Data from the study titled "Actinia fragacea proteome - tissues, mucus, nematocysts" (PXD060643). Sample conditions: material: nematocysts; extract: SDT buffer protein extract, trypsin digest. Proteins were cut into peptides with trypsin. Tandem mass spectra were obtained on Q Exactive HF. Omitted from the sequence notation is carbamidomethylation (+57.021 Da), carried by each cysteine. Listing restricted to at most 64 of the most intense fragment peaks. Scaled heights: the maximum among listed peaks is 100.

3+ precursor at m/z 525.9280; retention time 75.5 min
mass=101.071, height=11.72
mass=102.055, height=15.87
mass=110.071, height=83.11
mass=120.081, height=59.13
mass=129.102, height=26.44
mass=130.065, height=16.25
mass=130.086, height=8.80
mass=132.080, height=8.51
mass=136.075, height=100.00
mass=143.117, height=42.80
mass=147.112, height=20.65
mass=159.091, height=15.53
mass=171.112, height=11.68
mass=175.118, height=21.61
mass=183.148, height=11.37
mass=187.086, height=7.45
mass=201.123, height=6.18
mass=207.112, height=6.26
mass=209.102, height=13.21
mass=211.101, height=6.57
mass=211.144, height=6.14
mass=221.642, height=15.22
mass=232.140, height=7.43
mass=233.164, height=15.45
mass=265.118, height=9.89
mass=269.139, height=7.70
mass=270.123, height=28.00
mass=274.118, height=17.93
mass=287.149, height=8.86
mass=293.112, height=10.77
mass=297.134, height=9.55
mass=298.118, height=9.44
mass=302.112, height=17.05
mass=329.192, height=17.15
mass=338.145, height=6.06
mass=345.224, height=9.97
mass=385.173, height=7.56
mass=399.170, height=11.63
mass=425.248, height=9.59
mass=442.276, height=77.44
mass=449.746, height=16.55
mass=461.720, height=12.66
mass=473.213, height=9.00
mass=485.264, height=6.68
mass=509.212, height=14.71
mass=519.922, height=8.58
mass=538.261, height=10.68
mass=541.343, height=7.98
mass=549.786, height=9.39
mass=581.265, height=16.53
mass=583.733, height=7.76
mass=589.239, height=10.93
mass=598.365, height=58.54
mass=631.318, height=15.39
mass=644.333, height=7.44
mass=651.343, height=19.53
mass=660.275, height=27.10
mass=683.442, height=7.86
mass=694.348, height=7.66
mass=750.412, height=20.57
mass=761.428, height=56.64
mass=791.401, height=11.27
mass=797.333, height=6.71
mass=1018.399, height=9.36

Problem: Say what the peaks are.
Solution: 175.118 is y1 +R, 232.140 is y2 +G, 345.224 is y3 +L, 442.276 is y4 +P, 221.642 is y4 2+, 541.343 is y5 +V, 598.365 is y6 +G, 761.428 is y7 +Y, 449.746 is y8 2+ +H, 485.264 is y9 2+ +A, 549.786 is y10 2+ +E, 631.318 is y11 2+ +Y, 425.248 is y4-NH3, 297.134 is b2-H2O, 298.118 is b2-NH3, 589.239 is b4-H2O, 660.275 is b5-H2O, 797.333 is b6-H2O, 399.170 is b6-H2O 2+, 1018.399 is b8-NH3, 509.212 is b8-H2O 2+, 101.071 is a1, 287.149 is a2, 519.922 is prec-H2O 3+, 143.117 is int. LG-CO, 171.112 is int. LG, 183.148 is int. PL-CO, 209.102 is int. AH, 211.144 is int. PL, 265.118 is int. YE-CO, 293.112 is int. YE, 338.145 is int. EAH, 102.055 is immonium E, 110.071 is immonium H, 136.075 is immonium Y, 159.091 is immonium W

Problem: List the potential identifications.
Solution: QWYEAHYGVPLGR
Confidence in the match: firm, 99%

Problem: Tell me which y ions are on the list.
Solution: y1, y2, y3, y4, y5, y6, y7, y8, y9, y10 and y11.